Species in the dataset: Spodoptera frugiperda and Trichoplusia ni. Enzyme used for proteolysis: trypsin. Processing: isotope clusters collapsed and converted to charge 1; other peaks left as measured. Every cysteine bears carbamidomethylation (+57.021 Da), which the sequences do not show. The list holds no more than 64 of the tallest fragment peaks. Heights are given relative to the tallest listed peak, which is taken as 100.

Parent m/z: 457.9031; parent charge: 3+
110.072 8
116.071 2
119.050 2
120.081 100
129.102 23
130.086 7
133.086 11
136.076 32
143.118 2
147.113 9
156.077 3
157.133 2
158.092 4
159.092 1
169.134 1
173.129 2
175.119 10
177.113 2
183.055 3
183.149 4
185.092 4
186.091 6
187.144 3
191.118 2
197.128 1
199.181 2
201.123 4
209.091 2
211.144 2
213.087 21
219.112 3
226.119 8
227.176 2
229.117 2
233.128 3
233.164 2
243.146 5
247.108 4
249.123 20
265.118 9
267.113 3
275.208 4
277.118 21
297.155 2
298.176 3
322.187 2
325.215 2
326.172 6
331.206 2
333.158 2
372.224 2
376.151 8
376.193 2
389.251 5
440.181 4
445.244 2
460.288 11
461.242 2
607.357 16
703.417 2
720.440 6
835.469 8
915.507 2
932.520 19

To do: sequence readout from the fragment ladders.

Precursor m/z 457.9031 at 3+ works out to 1370.687 Da neutral mass.

Reading from the C-terminal end, the y series starts at water plus a proton (19.018):
y1 147.113: +128.095 = K
y2 275.208: +128.095 = K
y3 389.251: +114.043 = N
y4 460.288: +71.037 = A
y5 607.357: +147.069 = F
y6 720.440: +113.083 = L/I
y7 835.469: +115.029 = D
y8 932.520: +97.051 = P
From: last y ion; to: whole peptide (MH+); difference: 439.17 = a gap, not read here

b series, read from the N-terminus, beginning at a proton (1.007):
b2 277.118: +276.111 = maybe E + F; order not shown
b3 440.181: +163.063 = Y

These steps get as far as [gap 276.111]YPDLFANKK, leaving the gaps open. L is written for L/I.

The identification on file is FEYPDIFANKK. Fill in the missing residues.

276.111: FE, 276.111 by calculation
Whole peptide: calculated 1370.687 Da, measured 1370.687.

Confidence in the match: 99%
Ions assigned: 120.08 Imm-F | 136.08 Imm-Y | 129.10 y1-H2O | 213.09 int(PD) | 277.12 b2 | 249.12 a2 | 932.52 y8 | 607.36 y5 | 460.29 y4 | 147.11 y1 | 376.15 int(YPD) | 835.47 y7 | 130.09 y1-NH3 | 326.17 int(PDI) | 720.44 y6 | 243.15 int(NK) | 389.25 y3 | 275.21 y2 | 440.18 b3 | 201.12 int(DI-CO) | 185.09 int(PD-CO) | 219.11 int(FA) | 372.22 y3-NH3 | 191.12 int(FA-CO) | 333.16 int(FAN) | 229.12 int(DI) | 703.42 y6-NH3